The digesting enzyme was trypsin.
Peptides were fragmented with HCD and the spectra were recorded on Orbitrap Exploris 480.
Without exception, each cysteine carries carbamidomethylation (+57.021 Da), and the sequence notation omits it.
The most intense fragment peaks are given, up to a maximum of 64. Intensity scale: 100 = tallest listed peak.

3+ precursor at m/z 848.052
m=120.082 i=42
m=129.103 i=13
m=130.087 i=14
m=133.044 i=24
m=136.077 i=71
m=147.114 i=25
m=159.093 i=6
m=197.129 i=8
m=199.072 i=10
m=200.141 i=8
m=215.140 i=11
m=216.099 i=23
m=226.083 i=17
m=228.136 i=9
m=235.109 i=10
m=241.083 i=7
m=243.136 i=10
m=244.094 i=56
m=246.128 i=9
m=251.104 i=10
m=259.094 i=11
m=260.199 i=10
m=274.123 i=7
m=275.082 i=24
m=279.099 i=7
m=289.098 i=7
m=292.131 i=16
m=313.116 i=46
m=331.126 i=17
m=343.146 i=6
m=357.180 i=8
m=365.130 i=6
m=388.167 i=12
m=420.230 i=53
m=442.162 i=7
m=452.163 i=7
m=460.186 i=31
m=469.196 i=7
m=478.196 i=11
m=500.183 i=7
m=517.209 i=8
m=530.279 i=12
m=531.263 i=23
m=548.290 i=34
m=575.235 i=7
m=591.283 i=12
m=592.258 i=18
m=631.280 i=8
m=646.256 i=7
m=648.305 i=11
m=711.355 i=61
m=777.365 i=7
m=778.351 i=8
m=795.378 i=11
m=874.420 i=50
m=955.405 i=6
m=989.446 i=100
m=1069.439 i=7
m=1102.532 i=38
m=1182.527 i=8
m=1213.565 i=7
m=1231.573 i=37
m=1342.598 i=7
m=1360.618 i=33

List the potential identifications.
NESFLGFCNLEEIDYYQCLK
ID confidence: 90%

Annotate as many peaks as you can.
  120.082 Imm-F
  129.103 y1-H2O
  130.087 y1-NH3
  133.044 Imm-C(cam)
  136.077 Imm-Y
  147.114 y1
  200.141 internal-NL-CO
  215.140 internal-LE-CO
  216.099 a2
  226.083 b2-H2O
  228.136 internal-NL
  235.109 internal-SF
  241.083 internal-EE-H2O
  243.136 internal-LE
  244.094 b2
  246.128 internal-CL-CO
  251.104 internal-DY-CO
  259.094 internal-EE
  260.199 y2
  274.123 internal-CL
  275.082 internal-CN
  279.099 internal-DY
  289.098 internal-QC
  292.131 internal-YQ
  313.116 b3-H2O
  331.126 b3
  357.180 internal-NLE
  365.130 internal-GFC
  388.167 internal-CNL
  420.230 y3
  442.162 internal-DYY
  452.163 internal-YQC
  460.186 b4-H2O
  478.196 b4
  517.209 internal-CNLE
  530.279 y4-H2O
  531.263 y4-NH3
  548.290 y4
  591.283 b5
  631.280 b6-NH3
  648.305 b6
  711.355 y5
  777.365 b7-H2O
  778.351 b7-NH3
  795.378 b7
  874.420 y6
  955.405 b8
  989.446 y7
  1069.439 b9
  1102.532 y8
  1182.527 b10
  1213.565 y9-H2O
  1231.573 y9
  1342.598 y10-H2O
  1360.618 y10

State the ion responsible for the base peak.
That's y7 at m/z 989.446, in other words the last 7 residues (DYYQCLK), charge 1+.

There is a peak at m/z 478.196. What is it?
The ion b4 accounts for m/z 478.196: the first 4 residues (NESF), charge 1+.

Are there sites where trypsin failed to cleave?
There are none.

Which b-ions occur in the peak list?
b2, b3, b4, b5, b6, b7, b8, b9 and b10.